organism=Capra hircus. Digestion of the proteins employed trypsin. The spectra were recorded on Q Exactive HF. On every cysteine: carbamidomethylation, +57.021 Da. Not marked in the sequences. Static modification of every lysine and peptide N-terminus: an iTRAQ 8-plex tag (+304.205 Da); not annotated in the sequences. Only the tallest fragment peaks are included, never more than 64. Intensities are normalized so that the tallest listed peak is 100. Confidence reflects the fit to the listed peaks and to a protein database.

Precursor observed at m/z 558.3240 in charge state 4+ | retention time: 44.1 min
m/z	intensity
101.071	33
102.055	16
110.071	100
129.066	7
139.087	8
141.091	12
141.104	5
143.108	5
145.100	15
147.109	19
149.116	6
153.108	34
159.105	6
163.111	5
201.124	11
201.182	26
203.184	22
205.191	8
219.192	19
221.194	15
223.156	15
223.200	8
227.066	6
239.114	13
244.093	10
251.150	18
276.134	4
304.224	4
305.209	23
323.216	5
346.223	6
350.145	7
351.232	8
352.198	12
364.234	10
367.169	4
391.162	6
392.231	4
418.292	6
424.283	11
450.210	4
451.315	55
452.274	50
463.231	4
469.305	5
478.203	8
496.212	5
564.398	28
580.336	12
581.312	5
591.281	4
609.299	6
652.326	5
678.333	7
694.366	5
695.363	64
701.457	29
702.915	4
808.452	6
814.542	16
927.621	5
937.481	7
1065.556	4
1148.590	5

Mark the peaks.
451.315 (y1 +K), 564.398 (y2 +I), 701.457 (y3 +H), 351.232 (y3 2+), 814.542 (y4 +I), 927.621 (y5 +L), 452.274 (b1 +F), 580.336 (b2 +Q), 695.363 (b3 +D), 808.452 (b4 +I), 937.481 (b5 +E), 1065.556 (b6 +Q), 652.326 (b8 2+ +TH), 702.915 (y9-H2O 2+), 678.333 (b3-NH3), 1148.590 (b7-H2O), 424.283 (a1), 223.156 (HL-CO internal), 239.114 (TH internal), 244.093 (QD internal), 251.150 (HL internal), 352.198 (THL internal), 364.234 (HLI internal), 367.169 (QTH internal), 496.212 (EQTH internal), 101.071 (imm Q), 102.055 (imm E), 110.071 (imm H), 305.209 (cleaved tag)

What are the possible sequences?
FQDIEQTHLIHIK
Estimated confidence: 99%

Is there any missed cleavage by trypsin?
Missed cleavages: none.

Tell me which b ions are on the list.
b1, b2, b3, b4, b5, b6 and b8.

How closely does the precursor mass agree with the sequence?
Calculation gives m/z 558.3256, hence an error of -2.8 ppm.

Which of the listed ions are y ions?
y1, y2, y3, y4 and y5.